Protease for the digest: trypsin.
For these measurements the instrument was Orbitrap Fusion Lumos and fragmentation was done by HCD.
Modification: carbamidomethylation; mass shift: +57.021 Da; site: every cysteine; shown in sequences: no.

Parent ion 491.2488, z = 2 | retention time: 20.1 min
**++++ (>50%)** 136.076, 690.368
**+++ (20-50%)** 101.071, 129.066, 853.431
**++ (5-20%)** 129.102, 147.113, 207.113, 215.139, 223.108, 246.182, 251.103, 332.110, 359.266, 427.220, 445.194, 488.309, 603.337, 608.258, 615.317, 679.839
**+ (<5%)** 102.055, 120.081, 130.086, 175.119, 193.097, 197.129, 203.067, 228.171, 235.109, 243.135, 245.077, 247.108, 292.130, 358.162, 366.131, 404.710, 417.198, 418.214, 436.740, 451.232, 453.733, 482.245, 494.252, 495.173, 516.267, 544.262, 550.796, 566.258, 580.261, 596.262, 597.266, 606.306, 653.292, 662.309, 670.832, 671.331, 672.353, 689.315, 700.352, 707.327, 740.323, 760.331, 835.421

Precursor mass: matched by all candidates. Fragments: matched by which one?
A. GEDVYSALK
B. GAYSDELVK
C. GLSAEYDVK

Answer: B
In terms of matched b and y ions, the counts are 1 for A, 10 for B and 2 for C.

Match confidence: 99%
Labelled peaks: 101.071 = a2, 102.055 = imm. E, 129.066 = b2, 129.102 = y1-H2O, 130.086 = y1-NH3, 136.076 = imm. Y, 147.113 = y1, 203.067 = SD internal, 207.113 = AY-CO internal, 215.139 = EL-CO internal, 223.108 = YS-CO internal, 228.171 = y2-H2O, 235.109 = AY internal, 243.135 = EL internal, 245.077 = DE internal, 246.182 = y2, 251.103 = YS internal, 292.130 = b3, 332.110 = SDE internal, 358.162 = DEL internal, 359.266 = y3, 366.131 = YSD internal, 418.214 = y7-H2O^2, 427.220 = y7^2, 445.194 = SDEL internal, 453.733 = y8-H2O^2, 482.245 = p-H2O^2, 488.309 = y4, 495.173 = YSDE internal, 603.337 = y5, 672.353 = y6-H2O, 690.368 = y6, 835.421 = y7-H2O, 853.431 = y7